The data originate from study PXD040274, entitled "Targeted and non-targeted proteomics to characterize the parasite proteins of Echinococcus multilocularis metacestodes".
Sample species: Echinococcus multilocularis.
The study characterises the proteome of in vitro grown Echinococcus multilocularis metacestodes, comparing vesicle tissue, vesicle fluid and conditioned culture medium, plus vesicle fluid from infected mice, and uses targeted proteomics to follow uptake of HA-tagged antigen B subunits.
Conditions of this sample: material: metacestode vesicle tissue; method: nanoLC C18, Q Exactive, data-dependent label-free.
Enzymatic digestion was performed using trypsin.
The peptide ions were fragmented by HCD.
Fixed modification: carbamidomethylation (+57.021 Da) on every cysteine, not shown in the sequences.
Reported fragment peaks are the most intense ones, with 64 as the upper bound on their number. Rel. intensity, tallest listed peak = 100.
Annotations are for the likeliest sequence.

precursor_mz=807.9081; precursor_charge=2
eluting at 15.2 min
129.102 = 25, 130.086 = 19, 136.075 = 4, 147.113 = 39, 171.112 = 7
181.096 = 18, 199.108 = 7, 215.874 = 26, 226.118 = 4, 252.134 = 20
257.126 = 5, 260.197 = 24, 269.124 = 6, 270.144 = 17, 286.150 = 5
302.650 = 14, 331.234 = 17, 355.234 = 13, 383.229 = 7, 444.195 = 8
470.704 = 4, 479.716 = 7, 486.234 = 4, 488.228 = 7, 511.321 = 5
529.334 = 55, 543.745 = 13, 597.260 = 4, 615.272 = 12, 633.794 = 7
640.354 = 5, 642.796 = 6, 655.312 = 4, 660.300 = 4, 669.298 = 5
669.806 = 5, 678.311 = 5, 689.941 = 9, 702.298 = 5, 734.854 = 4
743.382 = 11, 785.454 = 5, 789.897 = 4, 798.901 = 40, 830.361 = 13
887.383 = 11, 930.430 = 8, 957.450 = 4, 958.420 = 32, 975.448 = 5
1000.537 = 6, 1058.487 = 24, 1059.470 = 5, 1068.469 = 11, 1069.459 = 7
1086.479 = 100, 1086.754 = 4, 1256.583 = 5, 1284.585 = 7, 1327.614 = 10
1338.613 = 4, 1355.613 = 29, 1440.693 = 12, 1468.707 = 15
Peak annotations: 147.113 (y_1 +K), 260.197 (y_2 +I), 331.234 (y_3 +A), 529.334 (y_5 +PT), 785.454 (y_8 +GAQ), 1000.537 (y_10 +SQ), 743.382 (y_14++), 286.150 (b_2 +ER), 486.234 (b_4 +EA), 615.272 (b_5 +E), 702.298 (b_6 +S), 830.361 (b_7 +Q), 887.383 (b_8 +G), 444.195 (b_8++), 958.420 (b_9 +A), 479.716 (b_9++), 1086.479 (b_10 +Q), 543.745 (b_10++), 1284.585 (b_12 +PT), 642.796 (b_12++), 1355.613 (b_13 +A), 678.311 (b_13++), 1468.707 (b_14 +I), 734.854 (b_14++), 129.102 (y_1-H2O), 130.086 (y_1-NH3), 511.321 (y_5-H2O), 269.124 (b_2-NH3), 597.260 (b_5-H2O), 470.704 (b_9-H2O++), 1068.469 (b_10-H2O), 1069.459 (b_10-NH3), 633.794 (b_12-H2O++), 669.298 (b_13-H2O++), 669.806 (b_13-NH3++), 930.430 (a_9), 1058.487 (a_10), 1256.583 (a_12), 1327.614 (a_13), 798.901 (precursor-H2O++), 171.112 (internal PT-CO), 181.096 (internal PT-H2O), 199.108 (internal PT), 226.118 (internal QP), 252.134 (internal PTA-H2O), 257.126 (internal QGA), 270.144 (internal PTA), 383.229 (internal PTAI)
Candidates, best first:
  EREAESQGAQPTAIK	0.99
Monoisotopic mass: 1613.8009 Da
Share of listed intensity explained: 85%
Bond coverage: 12 of 14
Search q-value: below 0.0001
Measured neutral mass: 1613.802 Da
Order not fixed by the main ion series: E3-A4, P11-T12